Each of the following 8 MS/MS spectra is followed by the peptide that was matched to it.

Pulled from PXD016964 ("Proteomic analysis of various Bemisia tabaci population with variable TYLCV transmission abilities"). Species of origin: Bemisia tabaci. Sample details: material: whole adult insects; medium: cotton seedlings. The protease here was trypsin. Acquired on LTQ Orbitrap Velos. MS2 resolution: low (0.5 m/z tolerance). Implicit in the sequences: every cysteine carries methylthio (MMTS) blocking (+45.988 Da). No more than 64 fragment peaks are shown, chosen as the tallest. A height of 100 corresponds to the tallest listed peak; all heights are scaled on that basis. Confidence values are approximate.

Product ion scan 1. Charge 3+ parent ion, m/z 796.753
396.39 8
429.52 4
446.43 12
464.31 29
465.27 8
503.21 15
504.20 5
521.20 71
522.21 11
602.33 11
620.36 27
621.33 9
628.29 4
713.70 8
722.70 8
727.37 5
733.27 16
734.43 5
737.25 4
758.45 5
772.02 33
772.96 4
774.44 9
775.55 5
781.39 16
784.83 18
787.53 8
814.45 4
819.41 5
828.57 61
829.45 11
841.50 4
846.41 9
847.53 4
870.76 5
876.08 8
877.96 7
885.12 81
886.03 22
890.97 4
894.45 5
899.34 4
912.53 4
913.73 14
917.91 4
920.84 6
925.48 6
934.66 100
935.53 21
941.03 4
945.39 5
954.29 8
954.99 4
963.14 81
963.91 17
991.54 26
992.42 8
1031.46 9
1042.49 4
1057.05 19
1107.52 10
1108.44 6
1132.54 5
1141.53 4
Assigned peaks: 464.31 [y4]; 521.20 [y5 +G]; 620.36 [y6 +V]; 733.27 [y7 +L]; 846.41 [y8 +L]; 628.29 [b6]; 727.37 [b7 +V]; 912.53 [b9 +GK]; 772.02 [b15(2+)]; 828.57 [b16(2+) +L]; 885.12 [b17(2+) +L]; 934.66 [b18(2+) +V]; 963.14 [b19(2+) +G]; 991.54 [b20(2+) +G]; 1057.05 [b21(2+) +M]; 1107.52 [b22(2+) +T]; 503.21 [y5-H2O]; 602.33 [y6-H2O]; 894.45 [b9-H2O]; 876.08 [b17-H2O(2+)]; 465.27 [y4 iso1]; 522.21 [y5 iso1]; 621.33 [y6 iso1]; 734.43 [y7 iso1]; 847.53 [y8 iso1]
Peptide call: AIQDAEVGKSDISEVLLVGGMTR, 0.99

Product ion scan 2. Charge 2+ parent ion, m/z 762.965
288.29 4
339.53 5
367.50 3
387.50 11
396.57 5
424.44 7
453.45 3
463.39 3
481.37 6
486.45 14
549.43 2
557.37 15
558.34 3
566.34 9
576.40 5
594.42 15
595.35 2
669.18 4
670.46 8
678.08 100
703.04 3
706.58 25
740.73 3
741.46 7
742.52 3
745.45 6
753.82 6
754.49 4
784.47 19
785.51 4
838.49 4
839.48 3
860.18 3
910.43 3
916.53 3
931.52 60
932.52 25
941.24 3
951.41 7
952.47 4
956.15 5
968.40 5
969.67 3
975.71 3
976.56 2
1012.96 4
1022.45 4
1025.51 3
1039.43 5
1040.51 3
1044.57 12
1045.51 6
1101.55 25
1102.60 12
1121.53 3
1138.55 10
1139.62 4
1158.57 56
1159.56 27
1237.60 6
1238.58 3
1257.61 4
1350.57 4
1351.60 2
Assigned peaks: 288.29 [y2 +LR]; 387.50 [y3 +V]; 486.45 [y4 +V]; 557.37 [y5 +A]; 670.46 [y6 +L]; 784.47 [y7 +N]; 931.52 [y8 +F]; 1044.57 [y9 +I]; 1101.55 [y10 +G]; 1158.57 [y11 +G]; 1257.61 [y12 +V]; 678.08 [y13(2+) +P]; 706.58 [y14(2+) +G]; 424.44 [b5]; 481.37 [b6 +G]; 594.42 [b7 +I]; 741.46 [b8 +F]; 968.40 [b10 +NL]; 1138.55 [b12 +AV]; 1237.60 [b13 +V]; 463.39 [b6-H2O]; 576.40 [b7-H2O]; 838.49 [b9-NH3]; 951.41 [b10-NH3]; 1022.45 [b11-NH3]; 1121.53 [b12-NH3]; 566.34 [a7]; 558.34 [y5 iso1]; 595.35 [b7 iso1]; 742.52 [b8 iso1]; 785.51 [y7 iso1]; 839.48 [b9-NH3 iso1]; 932.52 [y8 iso1]; 952.47 [b10-NH3 iso1]; 1045.51 [y9 iso1]; 1102.60 [y10 iso1]; 1139.62 [b12 iso1]; 1159.56 [y11 iso1]; 1238.58 [b13 iso1]
Peptide call: LGPVGGIFNLAVVLR, 0.99

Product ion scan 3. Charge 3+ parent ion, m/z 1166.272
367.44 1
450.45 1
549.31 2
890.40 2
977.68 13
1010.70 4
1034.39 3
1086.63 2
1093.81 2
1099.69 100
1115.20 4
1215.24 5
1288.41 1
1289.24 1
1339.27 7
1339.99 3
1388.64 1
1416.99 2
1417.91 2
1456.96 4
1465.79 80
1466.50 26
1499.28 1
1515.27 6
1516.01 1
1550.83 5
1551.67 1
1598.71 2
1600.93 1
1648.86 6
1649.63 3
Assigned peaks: 1115.20 [y21(2+)]; 1215.24 [y23(2+) +LS]; 1339.27 [y25(2+) +TF]; 1416.99 [y27(2+) +GV]; 1465.79 [y28(2+) +P]; 977.68 [y28(3+)]; 1515.27 [y29(2+) +V]; 1010.70 [y29(3+)]; 1550.83 [y30(2+) +A]; 1034.39 [y30(3+)]; 1648.86 [y32(2+) +PV]; 1099.69 [y32(3+)]; 1339.99 [b27(2+)]; 1456.96 [y28-H2O(2+)]
Peptide call: TVPVAVPGVTFLSGGQSEEEASVHLDAINKYPGK, 0.90

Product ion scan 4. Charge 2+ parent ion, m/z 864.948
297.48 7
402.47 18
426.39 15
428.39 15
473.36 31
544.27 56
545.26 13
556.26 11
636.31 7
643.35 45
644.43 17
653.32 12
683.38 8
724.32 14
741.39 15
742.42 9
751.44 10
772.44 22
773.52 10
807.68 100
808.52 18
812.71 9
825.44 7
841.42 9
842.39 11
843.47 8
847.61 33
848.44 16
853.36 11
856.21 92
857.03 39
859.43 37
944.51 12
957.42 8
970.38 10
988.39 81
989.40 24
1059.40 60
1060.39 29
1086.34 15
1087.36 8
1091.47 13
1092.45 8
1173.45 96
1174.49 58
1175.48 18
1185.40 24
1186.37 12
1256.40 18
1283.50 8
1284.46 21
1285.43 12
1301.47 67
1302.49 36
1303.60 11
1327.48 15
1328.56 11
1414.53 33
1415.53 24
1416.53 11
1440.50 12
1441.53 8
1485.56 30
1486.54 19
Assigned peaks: 473.36 [y4]; 544.27 [y5 +A]; 643.35 [y6 +V]; 772.44 [y7 +E]; 859.43 [y8 +S]; 988.39 [y9 +E]; 1059.40 [y10 +A]; 1173.45 [y11 +N]; 1301.47 [y12 +Q]; 1414.53 [y13 +L]; 1485.56 [y14 +A]; 807.68 [y15(2+) +K]; 428.39 [b4]; 556.26 [b5 +Q]; 741.39 [b7 +NA]; 957.42 [b9 +ES]; 1086.34 [b10 +E]; 1185.40 [b11 +V]; 1256.40 [b12 +A]; 1327.48 [b13 +A]; 1440.50 [b14 +L]; 841.42 [y8-H2O]; 970.38 [y9-H2O]; 1283.50 [y12-H2O]; 1284.46 [y12-NH3]; 653.32 [b6-NH3]; 724.32 [b7-NH3]; 853.36 [b8-NH3]; 842.39 [y8-NH3 or a8]; 856.21 [prec-H2O(2+)]; 545.26 [y5 iso1]; 644.43 [y6 iso1]; 742.42 [b7 iso1]; 773.52 [y7 iso1]; 989.40 [y9 iso1]; 1060.39 [y10 iso1]; 1087.36 [b10 iso1]; 1174.49 [y11 iso1]; 1186.37 [b11 iso1]; 1285.43 [y12-NH3 iso1]; 1302.49 [y12 iso1]; 1328.56 [b13 iso1]; 1415.53 [y13 iso1]; 1441.53 [b14 iso1]; 1486.54 [y14 iso1]
Peptide call: DKALQNAESEVAALNR, 0.99

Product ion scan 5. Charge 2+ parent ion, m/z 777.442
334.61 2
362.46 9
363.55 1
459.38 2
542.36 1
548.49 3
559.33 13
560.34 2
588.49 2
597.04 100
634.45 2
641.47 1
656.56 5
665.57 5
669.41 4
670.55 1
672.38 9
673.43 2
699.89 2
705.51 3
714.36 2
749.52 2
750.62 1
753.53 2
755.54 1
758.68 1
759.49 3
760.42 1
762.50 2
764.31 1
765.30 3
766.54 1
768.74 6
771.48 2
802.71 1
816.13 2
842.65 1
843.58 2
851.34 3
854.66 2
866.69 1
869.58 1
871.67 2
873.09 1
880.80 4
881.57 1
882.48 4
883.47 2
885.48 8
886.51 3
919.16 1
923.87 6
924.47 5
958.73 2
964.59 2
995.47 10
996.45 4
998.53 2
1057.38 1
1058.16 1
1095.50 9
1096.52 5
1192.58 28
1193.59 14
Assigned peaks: 559.33 [y5]; 672.38 [y6 +L]; 885.48 [y8 +NV]; 998.53 [y9 +I]; 1095.50 [y10 +P]; 548.49 [y10(2+)]; 1192.58 [y11 +P]; 597.04 [y11(2+)]; 665.57 [y12(2+) +H]; 362.46 [b3 +[Gln->pyro-Glu]-QIH]; 669.41 [b6 +PPI]; 882.48 [b8 +NV]; 995.47 [b9 +L]; 765.30 [b7-H2O]; 363.55 [b3 iso1]; 560.34 [y5 iso1]; 670.55 [b6 iso1]; 673.43 [y6 iso1]; 883.47 [b8 iso1]; 886.51 [y8 iso1]; 996.45 [b9 iso1]; 1096.52 [y10 iso1]; 1193.59 [y11 iso1]
Peptide call: [Gln->pyro-Glu]-QIHPPINVLPSLSR, 0.99
Protein: Vacuolar proton pump subunit B (BEMITA_LOCUS14145, A0A7S5HG76)

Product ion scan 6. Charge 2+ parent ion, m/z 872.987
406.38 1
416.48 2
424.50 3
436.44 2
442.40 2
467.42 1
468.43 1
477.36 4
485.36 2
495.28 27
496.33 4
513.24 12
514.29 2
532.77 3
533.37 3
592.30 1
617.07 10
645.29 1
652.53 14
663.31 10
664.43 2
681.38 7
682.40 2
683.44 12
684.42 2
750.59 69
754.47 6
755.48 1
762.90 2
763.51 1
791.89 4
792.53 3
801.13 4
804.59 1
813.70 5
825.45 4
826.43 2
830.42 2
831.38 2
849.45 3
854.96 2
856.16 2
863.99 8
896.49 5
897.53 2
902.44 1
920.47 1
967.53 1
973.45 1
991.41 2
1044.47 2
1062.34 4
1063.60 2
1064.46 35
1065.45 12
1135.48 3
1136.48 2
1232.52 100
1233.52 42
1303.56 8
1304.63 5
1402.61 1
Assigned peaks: 683.44 [y7]; 754.47 [y8 +A]; 825.45 [y9 +A]; 896.49 [y10 +A]; 1064.46 [y12 +PA]; 532.77 [y12(2+)]; 1135.48 [y13 +A]; 1232.52 [y14 +P]; 617.07 [y14(2+)]; 1303.56 [y15 +A]; 652.53 [y15(2+)]; 750.59 [y17(2+) +PV]; 801.13 [y18(2+) +T]; 442.40 [b5]; 513.24 [b6 +A]; 681.38 [b8 +PA]; 849.45 [b10 +PA]; 991.41 [b12 +AA]; 1062.34 [b13 +A]; 495.28 [b6-H2O]; 663.31 [b8-H2O]; 1044.47 [b13-H2O]; 863.99 [prec-H2O(2+)]; 496.33 [b6-H2O iso1]; 514.29 [b6 iso1]; 664.43 [b8-H2O iso1]; 682.40 [b8 iso1]; 684.42 [y7 iso1]; 755.48 [y8 iso1]; 826.43 [y9 iso1]; 897.53 [y10 iso1]; 1065.45 [y12 iso1]; 1136.48 [y13 iso1]; 1233.52 [y14 iso1]; 1304.63 [y15 iso1]
Peptide call: SGTPVAPAPAAAAPAVVAAR, 0.99
Protein: Cuticle protein (BEMITA_LOCUS4226, A0A9P0EYZ4)

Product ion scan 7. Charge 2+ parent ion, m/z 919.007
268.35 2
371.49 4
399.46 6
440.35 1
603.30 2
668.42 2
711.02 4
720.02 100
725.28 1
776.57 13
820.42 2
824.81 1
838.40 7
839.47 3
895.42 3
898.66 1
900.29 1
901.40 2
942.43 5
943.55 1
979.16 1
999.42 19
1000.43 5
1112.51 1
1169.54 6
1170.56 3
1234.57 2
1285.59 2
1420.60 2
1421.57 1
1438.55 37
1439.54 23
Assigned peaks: 603.30 [y6]; 942.43 [y9 +PEI]; 999.42 [y10 +G]; 1169.54 [y12 +GI]; 1438.55 [y15 +PGD]; 720.02 [y15(2+)]; 776.57 [y16(2+) +I]; 725.28 [b8]; 838.40 [b9 +I]; 895.42 [b10 +G]; 1234.57 [b13 +PEI]; 1420.60 [y15-H2O]; 711.02 [y15-H2O(2+)]; 820.42 [b9-H2O]; 839.47 [b9 iso1]; 943.55 [y9 iso1]; 1000.43 [y10 iso1]; 1170.56 [y12 iso1]; 1439.54 [y15 iso1]
Peptide call: ATLIPGDGIGPEISAAVQK, 0.90
Protein: Isocitrate dehydrogenase [NAD] subunit, mitochondrial (BEMITA_LOCUS4779, A0A9P0A730)

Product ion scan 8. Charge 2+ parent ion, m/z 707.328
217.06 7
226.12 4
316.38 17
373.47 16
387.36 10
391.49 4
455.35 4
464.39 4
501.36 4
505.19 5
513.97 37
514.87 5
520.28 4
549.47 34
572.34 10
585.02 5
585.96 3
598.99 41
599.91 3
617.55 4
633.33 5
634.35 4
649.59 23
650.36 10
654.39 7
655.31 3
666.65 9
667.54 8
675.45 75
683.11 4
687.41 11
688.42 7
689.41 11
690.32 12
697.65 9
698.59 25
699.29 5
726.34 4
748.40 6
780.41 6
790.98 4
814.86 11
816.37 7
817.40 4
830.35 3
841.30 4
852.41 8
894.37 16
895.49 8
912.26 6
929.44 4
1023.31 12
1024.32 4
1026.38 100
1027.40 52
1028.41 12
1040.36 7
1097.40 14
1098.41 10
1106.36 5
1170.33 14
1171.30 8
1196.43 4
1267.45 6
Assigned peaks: 505.19 [y4]; 633.33 [y6 +GA]; 780.41 [y7 +M[Oxidation]]; 894.37 [y8 +N]; 1023.31 [y9 +E]; 1170.33 [y10 +F]; 649.59 [y11(2+) +K]; 520.28 [b4]; 1267.45 [b11]; 226.12 [b2-H2O]; 895.49 [y8 iso1]; 1024.32 [y9 iso1]; 1171.30 [y10 iso1]
Peptide call: DKFENM[Oxidation]GAQMVK, 0.95
Protein: Chaperonin GroEL (A0A7S5LJV6)